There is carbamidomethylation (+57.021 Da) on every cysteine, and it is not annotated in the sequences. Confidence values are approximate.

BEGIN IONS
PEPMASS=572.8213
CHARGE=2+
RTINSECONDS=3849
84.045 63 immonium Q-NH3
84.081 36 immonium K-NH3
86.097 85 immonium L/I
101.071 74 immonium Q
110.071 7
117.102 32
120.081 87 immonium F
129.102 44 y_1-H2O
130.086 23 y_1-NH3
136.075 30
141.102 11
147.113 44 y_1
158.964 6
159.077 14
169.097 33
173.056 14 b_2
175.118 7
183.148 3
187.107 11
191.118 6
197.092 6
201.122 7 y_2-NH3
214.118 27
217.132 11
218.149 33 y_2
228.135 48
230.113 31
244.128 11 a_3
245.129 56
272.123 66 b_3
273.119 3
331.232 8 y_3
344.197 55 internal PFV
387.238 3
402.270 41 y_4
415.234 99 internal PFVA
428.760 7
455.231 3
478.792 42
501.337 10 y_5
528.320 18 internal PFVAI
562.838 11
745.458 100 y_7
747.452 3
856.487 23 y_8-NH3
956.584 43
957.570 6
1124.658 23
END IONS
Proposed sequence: GDVQPFVAIAK
Posterior probability: 99%
Not ruled out: none found
Mods: none
Elemental formula: C53H85N13O15
Calculated mass: 1143.6288 Da
Precursor error: -0.7 ppm
Intensity explained: 66%
Bond coverage: 8 of 10
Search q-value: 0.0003
Measured neutral mass: 1143.628 Da

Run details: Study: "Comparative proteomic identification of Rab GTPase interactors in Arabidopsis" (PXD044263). Species: Arabidopsis thaliana. Experimental condition: strain: Col-0; material: roots; treatment: naphthyl acetic acid; dose: 5 µM; time: 3 days after treatment (17 days growth); medium: 0.3x Murashige and Skoog, 1% sucrose, liquid; extract: anti-GFP co-immunoprecipitation of crosslinked microsomes. Digested with trypsin. What were the spectra measured on? Q Exactive.